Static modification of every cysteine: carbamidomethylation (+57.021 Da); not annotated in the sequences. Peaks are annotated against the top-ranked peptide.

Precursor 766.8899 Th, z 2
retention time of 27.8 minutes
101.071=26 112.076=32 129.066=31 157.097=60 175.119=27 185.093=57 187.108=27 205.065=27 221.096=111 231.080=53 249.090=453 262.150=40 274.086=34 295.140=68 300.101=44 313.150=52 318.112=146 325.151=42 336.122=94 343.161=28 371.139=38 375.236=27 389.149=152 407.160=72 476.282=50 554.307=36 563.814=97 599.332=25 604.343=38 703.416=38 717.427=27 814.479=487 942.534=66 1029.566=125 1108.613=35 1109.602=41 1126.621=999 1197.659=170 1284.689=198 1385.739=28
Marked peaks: Q immonium = 101.071, y1+ = 175.119, b2-CH4SO+ = 185.093, a2+ = 221.096, b2-H2O+ = 231.080, b2+ = 249.090, y2+ = 262.150, int(PSQ-H2O) = 295.140, int(PSQ) = 313.150, b3-H2O+ = 318.112, b3+ = 336.122, b4-CH4SO+ = 343.161, y3+ = 375.236, b4-H2O+ = 389.149, b4+ = 407.160, y4+ = 476.282, y10++ = 563.814, y11++ = 599.332, y5+ = 604.343, y6+ = 717.427, y7+ = 814.479, y8+ = 942.534, y9+ = 1029.566, y10-H2O+ = 1108.613, y10-NH3+ = 1109.602, y10+ = 1126.621, y11+ = 1197.659, y12+ = 1284.689, y13+ = 1385.739
Potential peptides:
#1 M[+15.9949]TSAPSQPLQTISR 99%
PTMs: oxidation on M1 | Elemental formula: C63H109N19O23S | Calculated monoisotopic mass: 1531.7664 Da | Precursor mass error: -0.8 ppm | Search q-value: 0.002 | Species: Homo sapiens | Neutral mass: 1531.765 Da | Stretches of unproven order: none

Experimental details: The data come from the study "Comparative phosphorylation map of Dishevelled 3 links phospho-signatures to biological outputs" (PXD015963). Sample from Homo sapiens. Experimental condition: strain: HEK293T; material: cells, anti-FLAG immunoprecipitate (DVL3 gel band); genotype: FLAG-DVL3 overexpression; treatment: NEK2 co-expression; extract: unenriched digest. Cleaved with trypsin. Fragment spectra were generated by HCD and measured on LTQ Orbitrap Elite.